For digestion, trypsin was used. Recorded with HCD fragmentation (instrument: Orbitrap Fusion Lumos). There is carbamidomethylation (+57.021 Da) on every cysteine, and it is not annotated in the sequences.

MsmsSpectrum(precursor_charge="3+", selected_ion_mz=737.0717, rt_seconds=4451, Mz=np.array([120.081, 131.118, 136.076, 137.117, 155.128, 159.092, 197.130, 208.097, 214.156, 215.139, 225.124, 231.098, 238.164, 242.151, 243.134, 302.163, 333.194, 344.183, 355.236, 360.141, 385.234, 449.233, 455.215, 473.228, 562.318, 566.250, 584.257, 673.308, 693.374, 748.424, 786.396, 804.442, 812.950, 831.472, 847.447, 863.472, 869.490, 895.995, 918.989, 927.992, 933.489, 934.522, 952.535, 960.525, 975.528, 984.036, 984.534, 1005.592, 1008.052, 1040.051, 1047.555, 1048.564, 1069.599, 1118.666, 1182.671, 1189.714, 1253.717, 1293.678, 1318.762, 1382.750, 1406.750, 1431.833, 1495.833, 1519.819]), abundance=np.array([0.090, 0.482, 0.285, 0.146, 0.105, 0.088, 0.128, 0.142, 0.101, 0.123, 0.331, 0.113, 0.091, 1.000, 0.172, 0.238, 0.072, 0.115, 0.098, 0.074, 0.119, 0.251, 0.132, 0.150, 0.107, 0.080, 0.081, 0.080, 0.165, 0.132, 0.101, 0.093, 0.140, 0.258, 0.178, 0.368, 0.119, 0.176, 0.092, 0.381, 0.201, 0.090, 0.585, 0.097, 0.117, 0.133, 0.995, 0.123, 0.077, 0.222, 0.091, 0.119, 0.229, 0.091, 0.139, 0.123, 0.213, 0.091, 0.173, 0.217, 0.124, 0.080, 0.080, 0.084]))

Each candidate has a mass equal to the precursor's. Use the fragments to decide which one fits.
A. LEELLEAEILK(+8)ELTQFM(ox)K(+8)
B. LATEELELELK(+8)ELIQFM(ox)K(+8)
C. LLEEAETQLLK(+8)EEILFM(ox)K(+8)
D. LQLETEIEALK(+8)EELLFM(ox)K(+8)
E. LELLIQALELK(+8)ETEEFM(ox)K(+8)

LQLETEIEALK(+8)EELLFM(ox)K(+8), candidate D. A count of matched b and y ions gives 6 for A, 7 for B, 10 for C, 19 for D and 6 for E.

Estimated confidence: confident
Identified fragments: imm. F = 120.081, y1-H2O = 137.117, y1 = 155.128, a2 = 214.156, LE-CO internal = 215.139, b2-NH3 = 225.124, ET internal = 231.098, y2-CH4SO = 238.164, b2 = 242.151, LE internal = 243.134, y2 = 302.163, LET internal = 344.183, b3 = 355.236, ETE internal = 360.141, y3-CH4SO = 385.234, y3 = 449.233, LETE internal = 473.228, y4 = 562.318, y12++ = 748.424, y6 = 804.442, y13++ = 812.950, y14-CH4SO++ = 831.472, y14++ = 863.472, y7-CH4SO = 869.490, y15-CH4SO++ = 895.995, y15-H2O++ = 918.989, y15++ = 927.992, y7 = 933.489, y16-CH4SO++ = 952.535, y16-H2O++ = 975.528, y16++ = 984.534, y8-CH4SO = 1005.592, y17-NH3++ = 1040.051, y17++ = 1048.564, y8 = 1069.599, y9 = 1182.671, y10-CH4SO = 1189.714, y10 = 1253.717, y11-CH4SO = 1318.762, y11 = 1382.750, y12 = 1495.833